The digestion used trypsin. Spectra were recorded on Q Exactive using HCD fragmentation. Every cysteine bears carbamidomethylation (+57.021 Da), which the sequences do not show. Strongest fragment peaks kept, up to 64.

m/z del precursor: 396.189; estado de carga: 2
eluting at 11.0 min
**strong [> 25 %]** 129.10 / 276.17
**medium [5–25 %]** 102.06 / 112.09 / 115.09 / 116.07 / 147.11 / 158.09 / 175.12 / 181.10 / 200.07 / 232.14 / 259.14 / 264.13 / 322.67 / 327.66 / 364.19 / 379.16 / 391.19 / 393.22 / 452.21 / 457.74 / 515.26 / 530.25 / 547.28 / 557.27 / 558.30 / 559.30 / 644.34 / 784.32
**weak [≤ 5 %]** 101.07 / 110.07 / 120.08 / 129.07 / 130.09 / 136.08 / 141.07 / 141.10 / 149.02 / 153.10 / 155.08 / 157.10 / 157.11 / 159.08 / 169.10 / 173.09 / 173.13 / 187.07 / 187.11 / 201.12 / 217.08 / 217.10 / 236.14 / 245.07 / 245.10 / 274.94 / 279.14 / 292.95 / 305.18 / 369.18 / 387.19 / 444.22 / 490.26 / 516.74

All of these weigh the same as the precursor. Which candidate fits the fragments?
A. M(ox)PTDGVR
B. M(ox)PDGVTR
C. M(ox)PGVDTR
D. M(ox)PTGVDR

Answer: C

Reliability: very strong, 99%
Marked peaks:
112.09: imm. R-NH3
157.11: y1-H2O
158.09: y1-NH3
175.12: y1
181.10: b2-CH4SO
217.10: a2
245.10: b2
259.14: y2-NH3
276.17: y2
322.67: y6^2+
364.19: p-CH4SO^2+
369.18: PGVD internal
387.19: p-H2O^2+
391.19: y3
452.21: b5-CH4SO
490.26: y4
547.28: y5
644.34: y6